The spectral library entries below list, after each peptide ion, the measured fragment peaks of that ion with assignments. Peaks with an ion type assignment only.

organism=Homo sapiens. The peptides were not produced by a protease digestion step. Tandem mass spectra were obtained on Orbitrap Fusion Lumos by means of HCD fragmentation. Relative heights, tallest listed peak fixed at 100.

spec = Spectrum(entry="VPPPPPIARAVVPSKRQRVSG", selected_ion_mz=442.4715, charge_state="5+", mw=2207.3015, mz_array=[574.348, 606.699, 639.050, 507.794, 504.303, 169.134, 541.997, 197.129, 391.234, 498.804, 195.113, 294.181, 671.733, 459.268, 389.218, 747.438, 852.505, 338.865, 167.118, 633.377, 671.400, 642.883, 499.277, 642.380], intensity_array=[100, 86, 81, 69, 36, 30, 25, 21, 16, 14, 13, 9, 8, 8, 8, 8, 7, 7, 7, 6, 5, 5, 4, 4], annotation=["y_16+++", "y_17+++", "y_18+++", "y_9++", "y_14+++", "a_2+", "y_15+++", "b_2+", "b_4+", "b_10++", "internal PP", "b_3+", "y_19+++ M+1", "y_8++", "internal PPPP", "y_14-NH3++", "y_16-NH3++", "y_9+++", "internal PP-CO", "y_12-H2O++", "y_19+++", "y_12++ M+1", "y_9-NH3++", "y_12++"])
Match confidence: fairly high, 90%

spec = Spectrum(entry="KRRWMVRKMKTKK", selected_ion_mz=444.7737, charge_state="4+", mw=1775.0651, mz_array=[440.520, 440.271, 544.327, 543.994, 549.997, 129.102, 147.113, 130.086, 507.301, 742.935, 692.403, 467.612, 501.629, 221.156, 701.416, 501.294, 230.150, 700.916, 742.436], intensity_array=[100, 74, 66, 58, 47, 38, 13, 12, 9, 4, 3, 3, 3, 3, 3, 3, 3, 2, 2], annotation=["p-NH3++++", "p-H2O++++", "b_12+++ M+1", "b_12+++", "y_12+++", "y_1-H2O+", "y_1+", "y_1-NH3+", "b_7++", "b_11-H2O++ M+1", "b_10-NH3++", "b_10+++", "b_11+++ M+1", "b_3++", "b_10++ M+1", "b_11+++", "internal KT", "b_10++", "b_11-H2O++"])
Match confidence: fairly high, 90%

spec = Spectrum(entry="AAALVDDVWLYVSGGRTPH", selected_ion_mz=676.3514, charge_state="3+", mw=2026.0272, mz_array=[214.119, 973.486, 711.354, 810.423, 143.081, 1086.568, 851.425, 136.076, 624.322, 115.087, 330.130, 327.202, 801.388, 850.923, 159.092, 157.134, 1272.649, 299.207, 185.128, 110.071, 516.208, 943.484, 637.330, 253.130, 636.830, 656.323, 185.165, 907.464, 156.077, 942.982, 256.166, 744.376, 686.367, 213.160, 743.869, 543.788, 443.212, 429.197, 355.236, 487.245], intensity_array=[100, 100, 98, 71, 60, 46, 42, 40, 40, 40, 37, 34, 34, 32, 27, 27, 26, 26, 19, 18, 18, 17, 16, 16, 15, 15, 14, 10, 9, 9, 9, 9, 8, 8, 8, 8, 8, 7, 7, 7], annotation=["b_3+", "y_9+", "y_7+", "y_8+", "b_2+", "y_10+", "y_15++ M+1", "Y immonium", "y_6+", "a_2+", "internal VDD", "b_4+", "y_14++", "y_15++", "W immonium", "internal AL-CO", "y_11+", "a_4+", "internal AL", "H immonium", "internal DDVW", "y_17++ M+1", "y_11++ M+1", "y_2+", "y_11++", "b_7+", "internal LV-CO", "y_16++", "y_1+", "y_17++", "internal AAL", "y_13++ M+1", "y_12++", "internal LV", "y_13++", "y_10++", "internal LVDD", "internal VDDV", "internal AALV", "y_9++"])
Match confidence: high, 99%

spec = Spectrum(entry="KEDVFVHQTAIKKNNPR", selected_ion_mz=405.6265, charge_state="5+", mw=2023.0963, mz_array=[120.081, 110.071, 628.352, 436.249, 500.258, 272.172, 373.171, 576.830, 378.727, 585.343, 237.135, 653.871, 756.448, 472.239, 356.144, 175.119, 518.294, 455.213, 521.312, 266.125, 314.680, 370.213, 469.272, 240.134, 576.337, 435.270, 611.325, 386.214, 534.263, 136.589, 355.161, 438.209, 384.202, 258.144], intensity_array=[100, 77, 57, 52, 43, 31, 24, 24, 23, 22, 20, 19, 19, 18, 17, 15, 14, 13, 13, 13, 12, 11, 11, 11, 10, 10, 9, 8, 8, 8, 8, 7, 7, 7], annotation=["F immonium", "H immonium", "y_5+", "y_11+++", "y_4+", "y_2+", "b_3+", "y_10-NH3++", "y_6++", "y_10++", "internal VH", "y_11++", "y_6+", "b_4+", "b_3-NH3+", "y_1+", "y_13+++", "b_4-NH3+", "y_9++", "internal HQ", "y_5++", "y_6-NH3++", "y_12+++", "b_2-H2O+", "y_10-H2O++", "y_7++", "y_5-NH3+", "y_3+", "b_9-NH3++", "y_2++", "b_3-H2O+", "internal HQTA", "internal FVH", "b_2+"])
Match confidence: high, 99%

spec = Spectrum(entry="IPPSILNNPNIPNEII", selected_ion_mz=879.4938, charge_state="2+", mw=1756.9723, mz_array=[341.145, 1173.664, 454.230, 1060.582, 585.325, 849.484, 1156.640, 508.314, 1043.548, 1145.664, 211.144, 245.186, 621.398, 357.177, 735.445, 183.149, 395.229, 1032.584, 325.187, 567.313, 665.326, 832.460, 377.219, 622.356], intensity_array=[100, 50, 34, 29, 27, 19, 14, 12, 11, 8, 8, 8, 7, 6, 6, 6, 6, 6, 5, 5, 5, 4, 4, 4], annotation=["internal PNE", "b_11+", "internal IPNE", "b_10+", "y_5+", "b_8+", "b_11-NH3+", "b_5+", "b_10-NH3+", "a_11+", "b_2+", "y_2+", "b_6+", "internal NEI", "b_7+", "a_2+", "b_4+", "a_10+", "internal PNI", "y_5-H2O+", "internal PNIPNE", "b_8-NH3+", "b_4-H2O+", "internal PPSILN"])
Match confidence: high, 99%